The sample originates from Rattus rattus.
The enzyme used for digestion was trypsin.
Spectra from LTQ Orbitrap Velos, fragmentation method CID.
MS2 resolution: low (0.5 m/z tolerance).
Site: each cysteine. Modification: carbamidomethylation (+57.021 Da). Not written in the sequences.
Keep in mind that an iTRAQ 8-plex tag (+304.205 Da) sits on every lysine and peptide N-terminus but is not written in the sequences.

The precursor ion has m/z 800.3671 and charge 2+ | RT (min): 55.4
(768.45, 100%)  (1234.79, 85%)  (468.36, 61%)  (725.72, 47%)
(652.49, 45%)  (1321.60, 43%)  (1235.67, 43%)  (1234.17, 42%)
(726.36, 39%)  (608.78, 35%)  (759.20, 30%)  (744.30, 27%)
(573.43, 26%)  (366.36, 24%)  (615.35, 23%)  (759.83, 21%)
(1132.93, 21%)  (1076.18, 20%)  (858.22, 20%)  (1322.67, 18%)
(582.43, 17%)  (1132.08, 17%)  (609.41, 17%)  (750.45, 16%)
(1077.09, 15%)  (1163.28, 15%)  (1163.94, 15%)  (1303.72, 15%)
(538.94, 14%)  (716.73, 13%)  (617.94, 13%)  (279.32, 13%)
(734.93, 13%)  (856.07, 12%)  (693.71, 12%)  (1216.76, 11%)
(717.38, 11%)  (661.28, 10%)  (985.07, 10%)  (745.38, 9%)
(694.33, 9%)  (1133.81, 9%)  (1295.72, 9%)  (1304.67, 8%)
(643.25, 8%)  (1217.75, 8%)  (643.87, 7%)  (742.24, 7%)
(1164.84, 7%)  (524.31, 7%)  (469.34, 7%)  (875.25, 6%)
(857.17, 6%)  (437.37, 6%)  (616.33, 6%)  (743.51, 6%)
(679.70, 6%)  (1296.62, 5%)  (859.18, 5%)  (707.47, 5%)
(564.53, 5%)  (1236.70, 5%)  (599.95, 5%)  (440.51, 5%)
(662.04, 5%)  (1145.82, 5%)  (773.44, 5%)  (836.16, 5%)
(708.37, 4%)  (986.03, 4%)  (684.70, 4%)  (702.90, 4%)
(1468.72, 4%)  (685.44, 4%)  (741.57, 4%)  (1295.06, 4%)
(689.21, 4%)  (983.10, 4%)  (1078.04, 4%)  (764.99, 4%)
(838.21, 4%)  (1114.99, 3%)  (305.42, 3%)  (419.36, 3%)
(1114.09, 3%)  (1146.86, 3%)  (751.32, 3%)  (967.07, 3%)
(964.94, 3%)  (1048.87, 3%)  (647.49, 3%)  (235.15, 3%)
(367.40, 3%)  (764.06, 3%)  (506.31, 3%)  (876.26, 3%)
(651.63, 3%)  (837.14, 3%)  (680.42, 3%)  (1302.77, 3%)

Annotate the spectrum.
279.32: y2 | 366.36: y3 | 437.37: y4 | 524.31: y5 | 742.24: y6 | 468.36: b1 | 615.35: b2 | 744.30: b3 | 858.22: b4 | 1234.79: b7 | 1321.60: b8 | 1468.72: b9 | 506.31: y5-H2O | 726.36: b3-H2O | 1303.72: b8-H2O | 367.40: y3 M+1 | 469.34: b1 M+1 | 616.33: b2 M+1 | 745.38: b3 M+1 | 859.18: b4 M+1 | 1235.67: b7 M+1 | 1322.67: b8 M+1

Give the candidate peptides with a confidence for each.
YFENW(+31.99)SASM(+15.99)I (0.90)

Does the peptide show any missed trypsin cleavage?
No site was missed.

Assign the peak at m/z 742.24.
m/z 742.24 is labelled y6, which refers to the last 6 residues (WSASMI), charge 1+.

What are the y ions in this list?
y2, y3, y4, y5 and y6.

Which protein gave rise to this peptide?
Cytochrome c oxidase subunit 2 (Mt-co2, P00406, Rattus norvegicus), residues 218 to 227 (not unique: other genes encoding it, 1).